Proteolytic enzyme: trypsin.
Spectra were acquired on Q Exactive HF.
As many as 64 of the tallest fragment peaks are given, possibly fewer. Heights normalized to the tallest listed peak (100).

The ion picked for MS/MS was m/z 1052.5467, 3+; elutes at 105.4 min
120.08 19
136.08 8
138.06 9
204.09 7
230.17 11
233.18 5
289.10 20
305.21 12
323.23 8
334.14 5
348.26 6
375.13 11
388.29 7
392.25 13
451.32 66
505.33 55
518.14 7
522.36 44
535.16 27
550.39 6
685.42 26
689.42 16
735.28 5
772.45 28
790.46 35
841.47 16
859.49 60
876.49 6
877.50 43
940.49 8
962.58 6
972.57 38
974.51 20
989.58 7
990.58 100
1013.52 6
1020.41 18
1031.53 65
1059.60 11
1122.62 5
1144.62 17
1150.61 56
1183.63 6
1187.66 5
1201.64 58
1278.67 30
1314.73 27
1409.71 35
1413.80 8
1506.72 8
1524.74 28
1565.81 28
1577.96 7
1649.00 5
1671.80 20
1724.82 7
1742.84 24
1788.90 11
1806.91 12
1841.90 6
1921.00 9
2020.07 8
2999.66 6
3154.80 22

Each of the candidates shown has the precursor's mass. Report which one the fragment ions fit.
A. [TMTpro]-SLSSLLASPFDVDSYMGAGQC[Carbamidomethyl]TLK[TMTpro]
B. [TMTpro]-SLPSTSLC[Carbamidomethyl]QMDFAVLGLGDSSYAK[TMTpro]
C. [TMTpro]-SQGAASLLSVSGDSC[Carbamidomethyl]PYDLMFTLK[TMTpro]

B, sequence [TMTpro]-SLPSTSLC[Carbamidomethyl]QMDFAVLGLGDSSYAK[TMTpro].

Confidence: 99%
Peak assignments:
- 120.08: Imm-F
- 136.08: Imm-Y
- 289.10: int. C[Carbamidomethyl]Q
- 305.21: cleaved tag
- 334.14: int. DFA
- 375.13: int. QMD
- 392.25: b1
- 451.32: y1
- 505.33: b2
- 522.36: y2
- 535.16: int. C[Carbamidomethyl]QMD
- 685.42: y3
- 689.42: b4
- 772.45: y4
- 790.46: b5
- 841.47: y5-18
- 859.49: y5
- 877.50: b6
- 962.58: a7
- 972.57: b7-18
- 974.51: y6
- 990.58: b7
- 1013.52: y7-18
- 1031.53: y7
- 1122.62: a8
- 1144.62: y8
- 1150.61: b8
- 1183.63: y9-18
- 1201.64: y9
- 1278.67: b9
- 1314.73: y10
- 1409.71: b10
- 1413.80: y11
- 1506.72: b11-18
- 1524.74: b11
- 1671.80: b12
- 1724.82: b13-18
- 1742.84: b13
- 1841.90: b14